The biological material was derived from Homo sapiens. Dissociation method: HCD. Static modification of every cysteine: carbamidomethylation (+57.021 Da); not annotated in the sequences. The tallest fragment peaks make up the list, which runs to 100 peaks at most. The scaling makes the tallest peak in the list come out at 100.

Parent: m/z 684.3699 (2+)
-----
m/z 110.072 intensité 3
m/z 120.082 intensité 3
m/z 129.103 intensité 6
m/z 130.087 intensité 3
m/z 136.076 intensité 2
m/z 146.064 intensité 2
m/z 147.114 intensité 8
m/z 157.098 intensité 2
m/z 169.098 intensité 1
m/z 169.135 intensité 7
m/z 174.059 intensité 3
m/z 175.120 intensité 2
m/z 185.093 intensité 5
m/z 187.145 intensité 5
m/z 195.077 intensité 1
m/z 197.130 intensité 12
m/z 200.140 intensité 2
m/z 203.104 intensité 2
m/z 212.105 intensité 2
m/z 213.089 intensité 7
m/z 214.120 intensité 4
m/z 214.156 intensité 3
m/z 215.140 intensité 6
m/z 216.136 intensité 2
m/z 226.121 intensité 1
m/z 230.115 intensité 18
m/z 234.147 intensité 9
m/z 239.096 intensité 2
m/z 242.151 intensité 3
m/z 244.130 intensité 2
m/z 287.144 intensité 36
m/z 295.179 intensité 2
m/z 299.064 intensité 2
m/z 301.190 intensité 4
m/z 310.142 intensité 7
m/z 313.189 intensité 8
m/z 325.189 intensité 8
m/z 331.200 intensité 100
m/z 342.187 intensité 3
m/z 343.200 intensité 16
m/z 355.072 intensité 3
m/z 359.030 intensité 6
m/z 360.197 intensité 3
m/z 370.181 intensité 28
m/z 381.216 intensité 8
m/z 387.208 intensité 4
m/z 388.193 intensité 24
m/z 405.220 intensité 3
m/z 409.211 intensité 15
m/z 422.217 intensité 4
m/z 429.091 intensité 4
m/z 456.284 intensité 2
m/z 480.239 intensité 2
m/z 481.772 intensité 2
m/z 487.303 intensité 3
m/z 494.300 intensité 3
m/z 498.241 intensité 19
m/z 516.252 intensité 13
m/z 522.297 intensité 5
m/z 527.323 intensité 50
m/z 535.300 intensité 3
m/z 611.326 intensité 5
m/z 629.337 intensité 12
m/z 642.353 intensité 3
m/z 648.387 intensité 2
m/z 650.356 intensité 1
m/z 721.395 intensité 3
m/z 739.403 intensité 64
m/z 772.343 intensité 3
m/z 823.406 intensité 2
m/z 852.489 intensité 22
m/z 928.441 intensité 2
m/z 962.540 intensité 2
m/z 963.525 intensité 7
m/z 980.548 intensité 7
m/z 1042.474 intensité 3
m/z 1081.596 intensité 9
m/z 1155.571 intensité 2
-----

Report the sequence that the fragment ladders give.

The precursor ion (m/z 684.3699, charge 2+) has a neutral mass of 1366.725 Da.

y series | from C-terminus | start H2O + H+ (19.018):
y1 147.114: +128.096 = K
y2 234.147: +87.033 = S
y3 331.200: +97.053 = P
y5 527.323: +196.123 = perhaps P + V (order unknown)
y6 642.353: +115.030 = D
y7 739.403: +97.050 = P
y8 852.489: +113.086 = L/I
y9 980.548: +128.059 = Q
y10 1081.596: +101.048 = T
From the final y ion to the whole peptide (MH+): 286.14 = an unread stretch

b series (read from the N-terminus; start 1.007, a proton):
b1 174.059: +173.052 = M with the terminal +42.01
b2 287.144: +113.085 = L/I
b3 388.193: +101.049 = T
b4 516.252: +128.059 = Q
b5 629.337: +113.085 = L/I

These steps get as far as [Acetyl]-MLTQLPD<196.123>PSK, leaving the gaps open. Read L as L or I.

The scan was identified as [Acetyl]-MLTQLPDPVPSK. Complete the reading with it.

196.123 Da is PV, whose residues add up to 196.121.
The whole peptide comes to 1366.717 Da, against 1366.725 measured.

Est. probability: 0.99
Annotated peaks: y3 = 331.20; y7 = 739.40; y5 = 527.32; b2 = 287.14; b3-18 = 370.18; b3 = 388.19; y8 = 852.49; b4-18 = 498.24; internal-TQ = 230.12; internal-LTQ = 343.20; internal-PDPV = 409.21; b4 = 516.25; internal-PV = 197.13; b5 = 629.34; y2 = 234.15; y10 = 1081.60; y1 = 147.11; internal-LTQ-18 = 325.19; internal-PVPS = 381.22; y3-18 = 313.19; y9 = 980.55; internal-PDP = 310.14; y9-17 = 963.53; internal-PD = 213.09; internal-PV-28 = 169.14; y1-18 = 129.10; internal-LT = 215.14; internal-LT-28 = 187.15; b5-18 = 611.33; internal-PS = 185.09; y6 = 642.35; b1 = 174.06; internal-QL-28 = 214.16; y1-17 = 130.09; internal-QL = 242.15; y7-18 = 721.40; a3 = 360.20; internal-TQ-18 = 212.11; y9-18 = 962.54; y2-18 = 216.14; internal-LTQL = 456.28; a1 = 146.06; b7-18 = 823.41; y9-18^2 = 481.77; internal-PS-28 = 157.10